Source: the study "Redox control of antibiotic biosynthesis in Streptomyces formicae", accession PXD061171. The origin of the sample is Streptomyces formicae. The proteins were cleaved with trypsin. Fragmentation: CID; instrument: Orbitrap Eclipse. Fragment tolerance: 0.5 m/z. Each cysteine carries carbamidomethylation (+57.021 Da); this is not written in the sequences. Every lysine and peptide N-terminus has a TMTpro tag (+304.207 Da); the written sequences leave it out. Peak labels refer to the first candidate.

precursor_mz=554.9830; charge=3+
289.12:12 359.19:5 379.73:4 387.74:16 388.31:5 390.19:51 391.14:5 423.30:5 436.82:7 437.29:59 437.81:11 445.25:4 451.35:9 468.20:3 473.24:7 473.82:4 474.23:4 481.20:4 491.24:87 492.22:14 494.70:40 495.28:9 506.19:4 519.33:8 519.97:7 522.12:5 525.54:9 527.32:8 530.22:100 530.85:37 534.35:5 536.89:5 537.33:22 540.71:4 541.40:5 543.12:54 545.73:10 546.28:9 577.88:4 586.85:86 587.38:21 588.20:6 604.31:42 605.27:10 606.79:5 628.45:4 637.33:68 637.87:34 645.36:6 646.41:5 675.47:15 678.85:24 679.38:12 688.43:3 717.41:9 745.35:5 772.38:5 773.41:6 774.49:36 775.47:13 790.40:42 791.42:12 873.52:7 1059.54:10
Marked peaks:
289.12,y2 +NR
390.19,y3 +T
491.24,y4 +T
604.31,y5 +I
675.47,y6 +A
790.40,y7 +D
445.25,y8 2+ +V
473.82,y9 2+ +G
717.41,b4
774.49,b5 +G
873.52,b6 +V
437.29,b6 2+
494.70,b7 2+ +D
1059.54,b8 +A
530.22,b8 2+
586.85,b9 2+ +I
637.33,b10 2+ +T
473.24,y4-H2O
772.38,y7-H2O
577.88,b9-H2O 2+
678.85,b11-H2O 2+
391.14,y3 isotope
492.22,y4 isotope
605.27,y5 isotope
775.47,b5 isotope
791.42,y7 isotope
Best hit: LLDAGVDAITTNR
Certainty: high
Molecular formula: C65[13C]7H124N18[15N]2O24 | Calculated monoisotopic mass: 1661.9273 Da | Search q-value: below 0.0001 | Protein: Glycerophosphoryl diester phosphodiesterase (KY5_5818, A0A291QH44) | Measured neutral mass: 1661.927 Da | Residues the ladder does not order: L1-A4, N12-R13